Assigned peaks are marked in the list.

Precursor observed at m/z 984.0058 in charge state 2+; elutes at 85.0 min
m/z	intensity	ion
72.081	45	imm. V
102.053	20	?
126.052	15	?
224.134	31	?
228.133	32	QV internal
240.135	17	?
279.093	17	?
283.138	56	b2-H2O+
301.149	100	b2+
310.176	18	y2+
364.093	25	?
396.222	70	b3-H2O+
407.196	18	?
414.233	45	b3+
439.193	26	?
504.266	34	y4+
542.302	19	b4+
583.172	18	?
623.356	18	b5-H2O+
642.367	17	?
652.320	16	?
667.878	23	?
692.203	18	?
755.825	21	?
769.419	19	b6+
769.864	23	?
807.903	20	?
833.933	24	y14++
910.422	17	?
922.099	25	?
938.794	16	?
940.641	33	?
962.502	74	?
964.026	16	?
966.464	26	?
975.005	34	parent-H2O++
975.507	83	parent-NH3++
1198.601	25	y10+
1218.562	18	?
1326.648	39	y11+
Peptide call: [Carbamyl]-EKLQVQGFYDVLGHYK - 0.20; else EK[Carbamyl]LQVQGFYDVLGHYK - 0.15
Same sequence; the site is what is uncertain.

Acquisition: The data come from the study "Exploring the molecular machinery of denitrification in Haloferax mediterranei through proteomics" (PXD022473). The sample was sourced from Haloferax mediterranei ATCC 33500. Experimental condition: strain: R-4 (ATCC 33500); material: membrane fraction (detergent micelles); genotype: wild type; treatment: anaerobic with 50 mM nitrate (denitrifying); time: 6 days anaerobic incubation; medium: 20% salt water with 0.5% yeast extract; extract: Triton X-100 solubilised membrane proteins; method: reversed-phase peptide LC, positive ESI QTOF, Auto MS/MS. The peptides result from digestion with trypsin. Fragmentation method: CID.